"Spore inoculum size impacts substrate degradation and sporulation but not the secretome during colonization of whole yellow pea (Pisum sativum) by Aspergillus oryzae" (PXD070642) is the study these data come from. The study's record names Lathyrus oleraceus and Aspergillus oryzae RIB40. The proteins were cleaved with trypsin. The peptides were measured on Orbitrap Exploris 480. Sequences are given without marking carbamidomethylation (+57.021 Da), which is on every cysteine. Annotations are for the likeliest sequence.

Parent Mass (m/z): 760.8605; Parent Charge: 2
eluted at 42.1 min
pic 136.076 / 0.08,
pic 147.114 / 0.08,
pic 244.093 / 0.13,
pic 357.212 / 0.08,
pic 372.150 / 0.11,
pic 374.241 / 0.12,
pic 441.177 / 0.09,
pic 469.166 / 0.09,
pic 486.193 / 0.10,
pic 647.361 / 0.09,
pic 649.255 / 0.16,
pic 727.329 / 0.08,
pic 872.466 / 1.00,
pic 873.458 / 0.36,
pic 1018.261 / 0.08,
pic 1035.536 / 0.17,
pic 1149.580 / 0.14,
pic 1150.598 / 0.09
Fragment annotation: 147.114 = y1 +K; 374.241 = y3 +NI; 647.361 = y5 +CI; 872.466 = y7 +PQ; 1035.536 = y8 +Y; 1149.580 = y9 +N; 244.093 = b3 +DGA; 372.150 = b4 +Q; 486.193 = b5 +N; 649.255 = b6 +Y; 357.212 = y3-NH3; 469.166 = b5-NH3; 136.076 = imm(Y)
Proposed peptide: DGAQNYPQCINIK (0.99)
Mods: only the fixed ones
Precursor error: -1.6 ppm
Cleavages seen: 7 of 12
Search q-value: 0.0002
Protein match: AA9 family lytic polysaccharide monooxygenase AA17 (AA17, Q2UGM5)